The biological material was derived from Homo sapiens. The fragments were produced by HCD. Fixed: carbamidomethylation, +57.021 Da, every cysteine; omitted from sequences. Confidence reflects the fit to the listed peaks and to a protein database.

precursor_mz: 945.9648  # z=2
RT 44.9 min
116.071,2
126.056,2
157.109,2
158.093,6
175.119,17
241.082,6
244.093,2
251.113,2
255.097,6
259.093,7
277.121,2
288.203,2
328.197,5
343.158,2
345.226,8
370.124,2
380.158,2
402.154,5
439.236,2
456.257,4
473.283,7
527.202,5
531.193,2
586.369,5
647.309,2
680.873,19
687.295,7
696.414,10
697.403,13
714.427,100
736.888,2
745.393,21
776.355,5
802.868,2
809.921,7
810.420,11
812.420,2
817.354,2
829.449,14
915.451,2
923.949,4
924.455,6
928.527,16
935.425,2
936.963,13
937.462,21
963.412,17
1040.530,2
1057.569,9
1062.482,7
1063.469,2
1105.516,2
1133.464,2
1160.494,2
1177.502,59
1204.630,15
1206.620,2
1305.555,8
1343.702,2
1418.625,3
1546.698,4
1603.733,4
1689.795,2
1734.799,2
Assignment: [Acetyl]-TEEERFEVDQLQGLR
Assignment confidence: 99%
Lower-ranked matches: -
Mods: acetylation on the N-terminus | Precursor error: +1.7 ppm | Matched intensity: 88% | Species: Homo sapiens | Measured neutral mass: 1889.915 Da | Residues whose order the peaks leave open: T1-E2
Ions assigned:
y6 714.427
b9 1177.502
y12++ 745.393
precursor-NH3++ 937.462
y11++ 680.873
b7 963.412
y1 175.119
y8 928.527
y10 1204.630
y7 829.449
y6-NH3 697.403
precursor-H2O++ 936.963
y13++ isotope 810.420
y9 1057.569
y3 345.226
b10 1305.555
y13++ 809.921
b5 687.295
y4 473.283
EE internal 259.093
b8 1062.482
b2-H2O 255.097
EE-H2O internal 241.082
y1-NH3 158.093
y5 586.369
b3 402.154
y3-NH3 328.197
b12 1546.698
y4-NH3 456.257
b13 1603.733
b11 1418.625
b4 531.193
y1-H2O 157.109
y12-NH3++ 736.888
a1 116.071
y11-NH3 1343.702
FE internal 277.121
DQ internal 244.093
y2 288.203
y9-NH3 1040.530
y7-NH3 812.420
b9-NH3 1160.494